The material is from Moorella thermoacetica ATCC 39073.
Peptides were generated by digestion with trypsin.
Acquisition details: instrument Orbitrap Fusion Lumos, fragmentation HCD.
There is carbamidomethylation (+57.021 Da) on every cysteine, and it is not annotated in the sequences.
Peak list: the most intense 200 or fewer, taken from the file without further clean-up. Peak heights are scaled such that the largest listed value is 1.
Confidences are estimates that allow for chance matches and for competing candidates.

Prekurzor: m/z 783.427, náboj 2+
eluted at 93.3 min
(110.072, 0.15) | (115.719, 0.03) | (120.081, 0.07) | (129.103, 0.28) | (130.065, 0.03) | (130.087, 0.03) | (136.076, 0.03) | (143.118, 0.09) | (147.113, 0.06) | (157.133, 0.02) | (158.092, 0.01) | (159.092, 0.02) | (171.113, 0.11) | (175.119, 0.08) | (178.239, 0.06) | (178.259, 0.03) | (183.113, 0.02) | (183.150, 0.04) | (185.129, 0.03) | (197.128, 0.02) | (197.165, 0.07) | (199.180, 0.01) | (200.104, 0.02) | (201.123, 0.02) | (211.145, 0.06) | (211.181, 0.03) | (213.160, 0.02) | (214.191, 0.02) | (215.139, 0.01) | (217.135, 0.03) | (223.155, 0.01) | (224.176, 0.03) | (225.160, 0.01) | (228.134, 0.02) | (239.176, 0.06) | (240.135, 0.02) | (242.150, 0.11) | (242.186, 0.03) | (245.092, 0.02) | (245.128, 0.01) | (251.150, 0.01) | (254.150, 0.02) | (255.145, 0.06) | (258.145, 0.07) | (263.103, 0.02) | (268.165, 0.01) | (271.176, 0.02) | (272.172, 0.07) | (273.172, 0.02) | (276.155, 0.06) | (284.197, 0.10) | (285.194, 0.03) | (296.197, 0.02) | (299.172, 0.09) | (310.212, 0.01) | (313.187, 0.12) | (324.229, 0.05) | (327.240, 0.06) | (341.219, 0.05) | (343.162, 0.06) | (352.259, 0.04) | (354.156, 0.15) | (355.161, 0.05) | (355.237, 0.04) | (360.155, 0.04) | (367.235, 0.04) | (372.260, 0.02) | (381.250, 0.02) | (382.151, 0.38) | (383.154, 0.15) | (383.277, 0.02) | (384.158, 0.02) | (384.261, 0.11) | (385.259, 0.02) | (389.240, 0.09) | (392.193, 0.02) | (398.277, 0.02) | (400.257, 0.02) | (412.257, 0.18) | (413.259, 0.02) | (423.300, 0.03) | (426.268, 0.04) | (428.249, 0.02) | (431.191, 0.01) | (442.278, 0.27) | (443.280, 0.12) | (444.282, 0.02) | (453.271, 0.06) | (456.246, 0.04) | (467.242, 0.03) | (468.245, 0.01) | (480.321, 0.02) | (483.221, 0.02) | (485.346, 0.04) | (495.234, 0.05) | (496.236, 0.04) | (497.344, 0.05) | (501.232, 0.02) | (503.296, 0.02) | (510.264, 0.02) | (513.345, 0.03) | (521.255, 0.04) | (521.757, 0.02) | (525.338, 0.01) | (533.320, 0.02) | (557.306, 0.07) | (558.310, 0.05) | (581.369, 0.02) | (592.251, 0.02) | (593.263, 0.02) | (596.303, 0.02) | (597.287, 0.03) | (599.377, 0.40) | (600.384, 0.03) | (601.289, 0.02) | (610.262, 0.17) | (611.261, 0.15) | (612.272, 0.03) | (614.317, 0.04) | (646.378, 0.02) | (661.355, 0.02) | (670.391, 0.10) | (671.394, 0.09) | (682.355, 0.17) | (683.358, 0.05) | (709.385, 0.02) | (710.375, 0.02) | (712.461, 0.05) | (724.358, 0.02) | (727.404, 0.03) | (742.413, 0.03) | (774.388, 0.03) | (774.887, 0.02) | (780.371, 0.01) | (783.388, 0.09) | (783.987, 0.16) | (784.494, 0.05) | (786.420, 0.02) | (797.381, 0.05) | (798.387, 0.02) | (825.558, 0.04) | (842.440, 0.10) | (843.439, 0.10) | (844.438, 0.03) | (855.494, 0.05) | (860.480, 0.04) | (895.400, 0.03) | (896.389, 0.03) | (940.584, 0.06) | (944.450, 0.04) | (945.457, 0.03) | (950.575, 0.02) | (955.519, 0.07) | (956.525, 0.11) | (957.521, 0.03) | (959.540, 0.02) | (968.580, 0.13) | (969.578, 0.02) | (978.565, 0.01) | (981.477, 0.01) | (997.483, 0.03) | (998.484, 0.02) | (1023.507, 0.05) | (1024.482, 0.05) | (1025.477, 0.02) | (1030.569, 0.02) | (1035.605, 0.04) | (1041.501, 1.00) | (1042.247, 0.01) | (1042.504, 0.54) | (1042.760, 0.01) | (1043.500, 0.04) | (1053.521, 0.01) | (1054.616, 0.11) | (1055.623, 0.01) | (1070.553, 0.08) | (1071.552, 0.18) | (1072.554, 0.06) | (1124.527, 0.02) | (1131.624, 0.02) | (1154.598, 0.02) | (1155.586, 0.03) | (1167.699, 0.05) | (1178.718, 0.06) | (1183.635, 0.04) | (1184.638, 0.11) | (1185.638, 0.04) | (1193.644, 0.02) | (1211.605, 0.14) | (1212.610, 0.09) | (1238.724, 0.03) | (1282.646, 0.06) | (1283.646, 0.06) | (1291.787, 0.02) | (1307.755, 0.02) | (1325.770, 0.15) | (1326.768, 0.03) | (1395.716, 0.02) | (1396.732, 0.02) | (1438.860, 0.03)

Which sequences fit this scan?
AVLAGIPFDATTSFR
How sure: very likely, 90%
Close rivals: none found

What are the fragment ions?
120.08	Imm-F
143.12	a(2)
158.09	y(1)-NH3
171.11	b(2)
175.12	y(1)
242.15	int(LAG)
268.17	int(GIP)
284.20	b(3)
327.24	a(4)
341.22	int(VLAG)
355.24	b(4)
360.16	int(PFD)
384.26	a(5)
392.19	y(3)-NH3
412.26	b(5)
413.26	b(5) M+1
431.19	int(PFDA)
497.34	a(6)
510.26	y(4)
521.26	y(9)++
521.76	y(9)++ M+1
525.34	b(6)
682.36	y(6)
683.36	y(6) M+1
797.38	y(7)
798.39	y(7) M+1
944.45	y(8)
945.46	y(8) M+1
955.52	b(10)
1024.48	y(9)-NH3
1025.48	y(9)-NH3 M+1
1041.50	y(9)
1042.50	y(9) M+1
1043.50	y(9) M+2
1154.60	y(10)
1211.61	y(11)
1212.61	y(11) M+1
1282.65	y(12)
1283.65	y(12) M+1

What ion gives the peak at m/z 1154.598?
m/z: 1154.598 | Ion: y(10) | Description: the last 10 residues (IPFDATTSFR), charge 1+